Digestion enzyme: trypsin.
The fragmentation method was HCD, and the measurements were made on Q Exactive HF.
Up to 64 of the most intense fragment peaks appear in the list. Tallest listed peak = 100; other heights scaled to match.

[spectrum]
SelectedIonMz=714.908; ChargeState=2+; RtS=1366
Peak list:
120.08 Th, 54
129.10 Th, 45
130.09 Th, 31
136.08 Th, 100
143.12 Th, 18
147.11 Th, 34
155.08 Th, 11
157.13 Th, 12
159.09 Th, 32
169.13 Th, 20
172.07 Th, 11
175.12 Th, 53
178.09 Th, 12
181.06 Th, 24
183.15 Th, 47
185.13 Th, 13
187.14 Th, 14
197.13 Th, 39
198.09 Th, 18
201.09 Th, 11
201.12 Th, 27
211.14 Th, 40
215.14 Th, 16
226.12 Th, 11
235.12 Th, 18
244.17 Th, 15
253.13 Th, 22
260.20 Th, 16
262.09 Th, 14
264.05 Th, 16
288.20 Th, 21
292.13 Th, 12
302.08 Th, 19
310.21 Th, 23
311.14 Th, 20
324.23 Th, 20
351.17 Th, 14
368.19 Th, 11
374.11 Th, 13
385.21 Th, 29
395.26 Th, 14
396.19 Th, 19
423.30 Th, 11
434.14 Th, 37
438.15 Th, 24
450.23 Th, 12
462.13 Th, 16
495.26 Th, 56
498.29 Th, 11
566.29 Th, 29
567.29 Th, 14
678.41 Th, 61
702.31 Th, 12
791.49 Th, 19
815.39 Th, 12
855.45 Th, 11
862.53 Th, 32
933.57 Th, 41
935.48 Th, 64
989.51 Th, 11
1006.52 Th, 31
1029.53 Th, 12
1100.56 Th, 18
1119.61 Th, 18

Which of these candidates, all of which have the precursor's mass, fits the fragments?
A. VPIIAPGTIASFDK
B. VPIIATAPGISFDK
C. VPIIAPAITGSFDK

The peptide is VPIIAPGTIASFDK (A). A count of matched b and y ions gives 10 for A, 8 for B and 8 for C.

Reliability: near certain
Fragment ions: y1 at 147.11, y5 at 567.29, y9 at 935.48, y10 at 1006.52, y11 at 1119.61, b2 at 197.13, b3 at 310.21, b4 at 423.30, b9 at 862.53, b10 at 933.57, y1-H2O at 129.10, y1-NH3 at 130.09, y10-NH3 at 989.51, y10-NH3(2+) at 495.26, a2 at 169.13, internal-APG at 226.12, internal-PII at 324.23, Imm-F at 120.08